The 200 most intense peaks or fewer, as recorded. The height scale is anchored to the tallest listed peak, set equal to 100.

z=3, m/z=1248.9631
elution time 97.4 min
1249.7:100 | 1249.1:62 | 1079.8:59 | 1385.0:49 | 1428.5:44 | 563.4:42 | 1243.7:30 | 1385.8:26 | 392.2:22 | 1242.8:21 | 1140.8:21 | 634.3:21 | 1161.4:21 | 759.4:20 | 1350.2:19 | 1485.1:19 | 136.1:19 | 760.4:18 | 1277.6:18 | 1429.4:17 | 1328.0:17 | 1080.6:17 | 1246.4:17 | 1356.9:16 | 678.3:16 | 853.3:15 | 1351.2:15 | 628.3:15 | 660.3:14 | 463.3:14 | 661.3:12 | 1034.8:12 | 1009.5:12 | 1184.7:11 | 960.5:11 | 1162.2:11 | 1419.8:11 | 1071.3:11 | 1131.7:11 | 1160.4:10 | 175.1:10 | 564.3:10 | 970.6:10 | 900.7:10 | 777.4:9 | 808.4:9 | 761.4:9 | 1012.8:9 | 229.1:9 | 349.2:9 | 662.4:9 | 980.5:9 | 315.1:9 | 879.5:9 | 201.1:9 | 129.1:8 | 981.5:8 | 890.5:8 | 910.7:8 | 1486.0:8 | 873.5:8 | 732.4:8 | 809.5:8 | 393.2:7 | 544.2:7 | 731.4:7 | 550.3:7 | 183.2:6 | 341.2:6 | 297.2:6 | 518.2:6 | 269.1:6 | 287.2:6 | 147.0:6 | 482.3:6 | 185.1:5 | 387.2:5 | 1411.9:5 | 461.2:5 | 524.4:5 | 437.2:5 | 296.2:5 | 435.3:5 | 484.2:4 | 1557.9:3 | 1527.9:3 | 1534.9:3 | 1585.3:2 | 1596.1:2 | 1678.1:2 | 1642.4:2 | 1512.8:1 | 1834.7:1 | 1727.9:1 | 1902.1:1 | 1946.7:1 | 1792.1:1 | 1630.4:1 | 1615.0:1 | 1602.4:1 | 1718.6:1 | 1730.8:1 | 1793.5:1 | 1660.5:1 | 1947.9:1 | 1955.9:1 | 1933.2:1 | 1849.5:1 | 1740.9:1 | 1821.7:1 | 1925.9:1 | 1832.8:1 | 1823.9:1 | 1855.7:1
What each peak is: 147.0 y1 +K, 563.4 y5, 634.3 y6 +A, 910.7 y16^2, 1079.8 y20^2, 1277.6 y23^2 +TMY, 1328.0 y24^2 +T, 1385.0 y26^2 +GG, 1428.5 y27^2 +S, 1485.1 y28^2 +L, 1585.3 y30^2 +TV, 229.1 b2 +DL, 392.2 b3 +Y, 463.3 b4 +A, 678.3 b6 +NT, 777.4 b7 +V, 890.5 b8 +L, 1925.9 b19, 129.1 y1-18, 660.3 b6-18, 759.4 b7-18, 960.5 b9-17, 201.1 a2, 435.3 a4, 1161.4 y21^2 or y11, 136.1 immonium Y, 393.2 b3 13C, 564.3 y5 13C
Hits:
1) DLYANTVLSGGTTMYPGIADRMQKEITALAPSTMK: 50%
2) DLYANTVLSGGTTMYPGLADRMQKEITALAPSTMK: 50%
The sequence fits with Ile and with Leu.

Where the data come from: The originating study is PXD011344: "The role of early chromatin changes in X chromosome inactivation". Organism: Mus musculus. Conditions of this sample: strain: TX1072 female embryonic stem cell line or derived clone; material: embryonic stem cell nuclear extract; extract: anti-FLAG immunoprecipitation, on-bead digest. Proteolysis was carried out with trypsin. Spectra were acquired by HCD fragmentation; the instrument was Orbitrap Fusion. Fragment masses are of low resolution, good to about 0.5 m/z.